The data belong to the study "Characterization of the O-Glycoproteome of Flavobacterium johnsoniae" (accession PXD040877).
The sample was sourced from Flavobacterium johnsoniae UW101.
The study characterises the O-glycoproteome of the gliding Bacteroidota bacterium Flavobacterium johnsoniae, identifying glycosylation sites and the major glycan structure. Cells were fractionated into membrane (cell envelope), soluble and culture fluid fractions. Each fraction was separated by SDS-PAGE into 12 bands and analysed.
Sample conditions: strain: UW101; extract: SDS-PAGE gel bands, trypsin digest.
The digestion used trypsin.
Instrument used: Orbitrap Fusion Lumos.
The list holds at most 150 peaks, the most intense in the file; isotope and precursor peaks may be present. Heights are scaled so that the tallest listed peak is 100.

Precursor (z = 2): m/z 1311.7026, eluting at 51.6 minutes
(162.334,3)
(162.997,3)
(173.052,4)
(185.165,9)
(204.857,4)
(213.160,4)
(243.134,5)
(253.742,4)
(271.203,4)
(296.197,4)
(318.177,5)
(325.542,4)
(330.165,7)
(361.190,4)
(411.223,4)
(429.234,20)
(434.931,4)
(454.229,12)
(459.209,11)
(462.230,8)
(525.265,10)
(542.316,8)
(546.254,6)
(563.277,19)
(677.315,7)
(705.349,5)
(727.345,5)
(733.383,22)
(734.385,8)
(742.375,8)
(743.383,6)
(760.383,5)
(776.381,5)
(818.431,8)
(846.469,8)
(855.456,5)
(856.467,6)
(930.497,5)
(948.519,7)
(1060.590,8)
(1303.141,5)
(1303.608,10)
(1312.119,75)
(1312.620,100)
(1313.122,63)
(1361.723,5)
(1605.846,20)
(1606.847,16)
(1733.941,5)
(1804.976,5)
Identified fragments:
- 318.18: y3 +NGK
- 462.23: y5 +GS
- 563.28: y6 +T
- 733.38: y8 +GI
- 846.47: y9 +I
- 1060.59: y11 +LT
- 1361.72: y14 +TEA
- 1605.85: y16 +PF
- 1733.94: y17 +K
- 1804.98: y18 +A
- 213.16: b2 +VI
- 429.23: b4 +SE
- 542.32: b5 +I
- 818.43: b7 +EF
- 546.25: y6-NH3
- 411.22: b4-H2O
- 185.17: a2
- 243.13: int(EI)
- 330.17: int(ISE)
- 459.21: int(SEIE)
- 734.39: y8 iso1
- 1606.85: y16 iso1
Match: VISEIEFAKPFTEALTIGITGSNGK, almost certain, 99%
Molecular formula: C119H192N28O38 | Theoretical neutral mass: 2621.3952 Da | Precursor error: -1.7 ppm | Share of listed intensity explained: 36% | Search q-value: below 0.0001 | Protein: UDP-N-acetylmuramoylalanine--D-glutamate ligase (murD, A5FIY1) | Location: 88-112 | Observed mass: 2621.391 Da